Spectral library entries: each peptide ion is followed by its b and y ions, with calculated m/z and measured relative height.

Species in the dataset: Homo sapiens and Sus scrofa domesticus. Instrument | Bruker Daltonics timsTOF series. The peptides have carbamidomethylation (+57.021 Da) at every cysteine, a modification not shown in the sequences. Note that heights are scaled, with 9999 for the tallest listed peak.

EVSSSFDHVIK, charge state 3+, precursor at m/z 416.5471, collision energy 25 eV
[
260.197 <5000> y_2;
316.150 <4226> b_3;
359.265 <3591> y_3;
379.713 <9296> y_6++;
423.229 <9999> y_7++;
466.745 <6337> y_8++;
496.324 <6899> y_4;
510.261 <4155> y_9++;
611.351 <5493> y_5;
758.420 <704> y_6;
845.452 <4577> y_7;
932.484 <4506> y_8;
1019.516 <3098> y_9
]

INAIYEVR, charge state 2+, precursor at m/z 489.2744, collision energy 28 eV
[
228.134 <5473> b_2;
274.187 <3332> y_2;
299.171 <2641> b_3;
403.230 <4716> y_3;
566.293 <9999> y_4;
704.361 <3396> b_6;
864.457 <5976> y_7
]

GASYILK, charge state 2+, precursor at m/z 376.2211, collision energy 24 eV
[
260.197 <9169> y_2;
373.281 <3549> y_3;
536.344 <6806> y_4;
623.376 <9999> y_5;
694.413 <3786> y_6
]

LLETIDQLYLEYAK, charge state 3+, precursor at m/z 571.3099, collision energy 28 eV
[
381.213 <4885> y_3;
450.247 <9999> y_7++;
457.266 <9887> b_4;
510.256 <9999> y_4;
623.340 <5908> y_5;
685.377 <5566> b_6;
786.403 <5566> y_6;
813.435 <6249> b_7;
899.487 <2159> y_7;
1142.573 <5566> y_9;
1202.667 <9657> b_10
]

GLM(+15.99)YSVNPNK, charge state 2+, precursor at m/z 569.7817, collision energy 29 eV
[
318.148 <4111> b_3;
358.208 <9999> y_3;
472.251 <3000> y_4;
568.244 <2556> b_5;
571.320 <3056> y_5;
658.352 <5776> y_6;
781.355 <2389> b_7;
821.415 <2221> y_7;
968.451 <2389> y_8
]

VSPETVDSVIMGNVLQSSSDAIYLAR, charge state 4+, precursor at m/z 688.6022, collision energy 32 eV
[
359.240 <3635> y_3;
498.261 <4016> y_9++;
522.303 <3408> y_4;
613.319 <4924> b_6;
635.388 <9999> y_5;
706.425 <3484> y_6;
728.346 <4091> b_7;
815.378 <3105> b_8;
821.452 <1590> y_7;
908.484 <2727> y_8;
914.447 <3635> b_9;
995.516 <1817> y_9;
1027.531 <3940> b_10;
1082.548 <4470> y_10;
1210.606 <1742> y_11;
1215.593 <2273> b_12;
1323.690 <2878> y_12
]

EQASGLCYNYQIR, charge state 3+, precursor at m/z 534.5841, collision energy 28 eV
[
258.108 <2751> b_2;
416.178 <5136> b_4;
416.262 <6054> y_3;
428.719 <7245> y_6++;
473.199 <8988> b_5;
579.325 <7983> y_4;
586.283 <9999> b_6;
637.303 <6327> y_10++;
693.368 <8529> y_5;
746.314 <6054> b_7;
856.431 <4035> y_6;
1016.462 <5043> y_7;
1186.567 <3852> y_9
]

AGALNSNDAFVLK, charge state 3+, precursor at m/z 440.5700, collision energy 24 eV
[
260.197 <6664> y_2;
313.187 <6664> b_4;
359.265 <5952> y_3;
427.230 <5834> b_5;
506.334 <8334> y_4;
577.371 <8334> y_5;
692.398 <9999> y_6;
743.332 <6308> b_8;
806.441 <5952> y_7;
814.369 <3095> b_9;
893.473 <7978> y_8
]

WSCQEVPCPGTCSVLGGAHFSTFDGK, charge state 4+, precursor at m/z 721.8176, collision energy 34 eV
[
434.149 <2666> b_3;
466.230 <6113> y_4;
505.241 <7553> y_9++;
533.751 <4887> y_10++;
562.208 <5888> b_4;
618.804 <3999> y_12++;
654.309 <7997> y_6;
691.250 <3332> b_5;
711.854 <8886> y_14++;
790.319 <2556> b_6;
870.904 <6777> y_17++;
887.372 <5000> b_7;
919.431 <9330> y_18++;
999.446 <5556> y_19++;
1047.402 <6889> b_8;
1123.517 <9999> y_11;
1236.601 <2444> y_12
]

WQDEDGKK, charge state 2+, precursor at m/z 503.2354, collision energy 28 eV
[
332.229 <9193> y_3;
447.256 <9838> y_4;
576.299 <5000> y_5;
674.242 <5805> b_5;
691.326 <9999> y_6;
819.384 <7416> y_7
]